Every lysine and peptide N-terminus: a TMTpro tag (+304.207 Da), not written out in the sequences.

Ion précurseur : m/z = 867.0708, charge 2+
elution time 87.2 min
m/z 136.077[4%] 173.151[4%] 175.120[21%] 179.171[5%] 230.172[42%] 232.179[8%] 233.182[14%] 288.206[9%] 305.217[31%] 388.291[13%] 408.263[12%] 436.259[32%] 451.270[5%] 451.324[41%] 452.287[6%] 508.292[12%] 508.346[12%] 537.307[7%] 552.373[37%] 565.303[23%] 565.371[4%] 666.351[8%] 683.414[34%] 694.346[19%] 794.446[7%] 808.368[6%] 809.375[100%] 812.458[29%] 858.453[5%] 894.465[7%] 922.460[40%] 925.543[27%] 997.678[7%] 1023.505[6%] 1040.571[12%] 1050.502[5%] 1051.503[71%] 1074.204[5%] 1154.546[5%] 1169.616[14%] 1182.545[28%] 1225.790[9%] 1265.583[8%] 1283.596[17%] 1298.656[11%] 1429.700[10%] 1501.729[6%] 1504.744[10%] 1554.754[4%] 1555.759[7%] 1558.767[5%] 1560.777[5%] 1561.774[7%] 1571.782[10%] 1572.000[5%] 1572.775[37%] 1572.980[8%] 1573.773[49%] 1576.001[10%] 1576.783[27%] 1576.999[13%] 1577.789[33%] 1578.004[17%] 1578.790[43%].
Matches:
- FIKIDGK (prob. 0.90)
Theoretical neutral mass: 1732.1069 Da | Error: +11.6 ppm | Backbone bonds with an ion: 5 of 6 | Protein: Small ribosomal subunit protein eS4 (Rps4x, P62702) | Residues: 69-75
Annotation: 451.32 (y1+), 508.35 (y2+), 452.29 (b1+), 565.37 (b2+), 997.68 (b3+), 1225.79 (b5+), 305.22 (whole tag)

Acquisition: Origin (species): Mus musculus. The protease here was trypsin. Acquisition: HCD on Orbitrap Exploris 480.